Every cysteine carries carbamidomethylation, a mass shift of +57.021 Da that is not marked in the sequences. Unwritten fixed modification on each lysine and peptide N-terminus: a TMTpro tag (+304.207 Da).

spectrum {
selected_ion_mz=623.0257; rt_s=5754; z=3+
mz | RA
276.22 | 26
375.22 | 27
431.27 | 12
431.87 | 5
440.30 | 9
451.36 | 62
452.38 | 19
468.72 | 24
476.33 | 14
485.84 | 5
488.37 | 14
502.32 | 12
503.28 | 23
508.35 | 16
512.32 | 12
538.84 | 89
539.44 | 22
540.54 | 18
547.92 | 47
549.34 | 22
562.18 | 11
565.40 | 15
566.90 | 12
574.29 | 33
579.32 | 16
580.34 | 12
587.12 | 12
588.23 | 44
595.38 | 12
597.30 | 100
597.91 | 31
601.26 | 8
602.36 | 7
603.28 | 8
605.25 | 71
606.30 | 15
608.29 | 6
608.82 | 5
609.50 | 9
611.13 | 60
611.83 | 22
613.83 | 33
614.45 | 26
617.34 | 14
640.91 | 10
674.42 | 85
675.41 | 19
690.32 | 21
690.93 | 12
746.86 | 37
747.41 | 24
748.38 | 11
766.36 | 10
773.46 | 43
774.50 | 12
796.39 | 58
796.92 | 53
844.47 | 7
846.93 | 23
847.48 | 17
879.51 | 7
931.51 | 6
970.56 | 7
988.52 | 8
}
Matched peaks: 276.22 = y2; 375.22 = y3; 488.37 = y4; 617.34 = y5; 674.42 = y6; 773.46 = y7; 844.47 = y8; 931.51 = y9; 988.52 = y10; 565.40 = b2; 766.36 = b5; 879.51 = b6; 512.32 = b8^2; 547.92 = b9^2; 597.30 = b10^2; 690.32 = b12^2; 746.86 = b13^2; 796.39 = b14^2; 846.93 = b15^2; 970.56 = y10-H2O; 485.84 = y10-H2O^2; 538.84 = b9-H2O^2; 675.41 = y6 13C; 774.50 = y7 13C
Interpretation: FLGGSLGSAVGELVTR
Confidence: firm, 99%
Formula: C77[13C]7H140N20[15N]2O25; Source protein: Multifunctional fusion protein (accA, A0A291QIQ9); Residues: 143-158; Organism: Streptomyces formicae; Precursor neutral mass: 1866.055 Da

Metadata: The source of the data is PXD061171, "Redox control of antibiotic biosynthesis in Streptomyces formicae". Organism: Streptomyces formicae. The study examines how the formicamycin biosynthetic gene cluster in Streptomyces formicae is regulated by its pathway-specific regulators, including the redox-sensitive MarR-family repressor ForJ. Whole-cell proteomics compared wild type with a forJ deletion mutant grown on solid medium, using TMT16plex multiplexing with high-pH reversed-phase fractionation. Sample conditions: material: whole-cell biomass; medium: SFM agar; time: 5 days growth. Digest: trypsin. Instrument: Orbitrap Eclipse, CID. Fragment m/z values are accurate only to about 0.5.